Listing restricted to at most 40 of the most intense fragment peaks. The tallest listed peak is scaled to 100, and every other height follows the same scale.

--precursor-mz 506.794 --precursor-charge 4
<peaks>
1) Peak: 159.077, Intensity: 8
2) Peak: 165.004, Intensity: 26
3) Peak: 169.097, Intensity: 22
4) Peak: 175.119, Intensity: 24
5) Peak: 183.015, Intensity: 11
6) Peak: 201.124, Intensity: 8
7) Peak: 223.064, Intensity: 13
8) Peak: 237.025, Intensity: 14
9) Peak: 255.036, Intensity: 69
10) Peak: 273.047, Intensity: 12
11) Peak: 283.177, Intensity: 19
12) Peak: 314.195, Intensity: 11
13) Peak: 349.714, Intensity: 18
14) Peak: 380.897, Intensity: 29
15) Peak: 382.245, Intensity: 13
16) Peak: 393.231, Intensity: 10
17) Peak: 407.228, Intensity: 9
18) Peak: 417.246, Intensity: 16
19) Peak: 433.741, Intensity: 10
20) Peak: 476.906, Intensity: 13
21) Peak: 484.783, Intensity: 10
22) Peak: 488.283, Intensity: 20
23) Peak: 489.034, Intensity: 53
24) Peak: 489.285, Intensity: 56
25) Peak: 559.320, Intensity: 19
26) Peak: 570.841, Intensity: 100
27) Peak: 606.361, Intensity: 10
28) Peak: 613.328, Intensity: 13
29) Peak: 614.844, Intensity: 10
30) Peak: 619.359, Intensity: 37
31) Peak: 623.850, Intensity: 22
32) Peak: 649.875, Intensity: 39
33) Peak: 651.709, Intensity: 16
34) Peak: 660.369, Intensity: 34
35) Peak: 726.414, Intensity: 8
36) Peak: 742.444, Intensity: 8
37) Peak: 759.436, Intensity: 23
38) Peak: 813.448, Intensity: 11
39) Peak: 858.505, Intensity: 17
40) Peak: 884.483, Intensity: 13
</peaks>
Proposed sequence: APSAKGTISAPGKVVTAAAQAK [almost certain, 99%]
Mods: none | Elemental formula: C88H154N26O28 | Matched intensity: 69% | Source protein: Treacle protein (TCOF1, Q13428) | Taxon: Homo sapiens | Measured neutral mass: 2023.147 Da
Peak annotations: 570.84 (y12^2); 489.29 (b16^3); 489.03 (y21^4); 649.88 (y14^2); 619.36 (y20^3); 660.37 (y7); 380.90 (y12^3); 759.44 (y8); 169.10 (b2); 488.28 (y5); 283.18 (internal-PGK); 559.32 (y6); 858.51 (y9); 651.71 (y21^3); 417.25 (y4); 382.25 (internal-PGKV); 884.48 (b10); 613.33 (b7); 813.45 (b9); 606.36 (y13^2); 433.74 (b10-18^2); 407.23 (b9^2); 726.41 (b8); 159.08 (internal-SA); 201.12 (y2-17)

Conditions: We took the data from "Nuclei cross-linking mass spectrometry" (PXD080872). The biological source of the sample is Homo sapiens. Isolated nuclei cross-linked with 4 mM Azide-A-DSBSO, lysed in urea, digested with LysC/trypsin, DBCO-bead enrichment, SEC then high-pH fractionation; nano-LC C18 3 h gradients on Orbitrap Exploris 480 with FAIMS, stepped HCD. Sample conditions: run type: fraction series; strain: HEK293; material: isolated nuclei; treatment: cross-linked with Azide-A-DSBSO; dose: 4 mM; extract: DBCO-enriched cross-linked peptides. Digestion of the proteins employed trypsin. Acquisition: HCD on Orbitrap Exploris 480.